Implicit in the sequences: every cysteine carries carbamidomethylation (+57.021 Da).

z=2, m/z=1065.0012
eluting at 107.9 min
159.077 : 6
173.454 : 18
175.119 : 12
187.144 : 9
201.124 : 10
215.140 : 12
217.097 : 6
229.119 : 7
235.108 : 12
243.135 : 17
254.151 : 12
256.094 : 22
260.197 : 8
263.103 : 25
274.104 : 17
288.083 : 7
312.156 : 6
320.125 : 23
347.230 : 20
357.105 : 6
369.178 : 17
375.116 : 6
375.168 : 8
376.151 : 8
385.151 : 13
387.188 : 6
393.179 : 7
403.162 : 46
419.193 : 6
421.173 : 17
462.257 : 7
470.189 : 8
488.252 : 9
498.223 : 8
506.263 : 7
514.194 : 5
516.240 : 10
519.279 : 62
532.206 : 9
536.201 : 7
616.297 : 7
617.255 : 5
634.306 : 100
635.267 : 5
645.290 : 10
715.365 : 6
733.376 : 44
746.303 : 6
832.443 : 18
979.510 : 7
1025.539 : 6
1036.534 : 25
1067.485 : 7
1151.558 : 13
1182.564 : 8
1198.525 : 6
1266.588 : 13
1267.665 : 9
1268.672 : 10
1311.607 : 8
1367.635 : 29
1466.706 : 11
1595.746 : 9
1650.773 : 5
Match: FDGTIEVTDDGFVVN(deam)GDSIK
Probability: 99%
Chemical formula: C93H141N21O36
Precursor error: +1.4 ppm
Intensity explained: 72%
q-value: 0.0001
Fragment assignments: internal GT at 159.08, internal TI-CO at 187.14, internal VT at 201.12, internal TI at 215.14, internal EV at 229.12, a2 at 235.11, internal IE at 243.14, internal DGT-H2O at 256.09, y2 at 260.20, b2 at 263.10, internal DGT at 274.10, internal DDG at 288.08, b3 at 320.13, y3 at 347.23, internal N(deam)GDS at 375.12, internal DGTI at 387.19, a4 at 393.18, b4-H2O at 403.16, internal DGFV at 419.19, b4 at 421.17, y4 at 462.26, y5 at 519.28, y6-H2O at 616.30, y6 at 634.31, b6-H2O at 645.29, y7-H2O at 715.37, y7 at 733.38, y8 at 832.44, y9 at 979.51, y10 at 1036.53, y11 at 1151.56, y12 at 1266.59, y13 at 1367.64, y14 at 1466.71, y15 at 1595.75

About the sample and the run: The sample was sourced from Fusobacterium nucleatum subsp. nucleatum ATCC 23726. The protein sample was treated with trypsin for digestion. Setup: Orbitrap Fusion, HCD.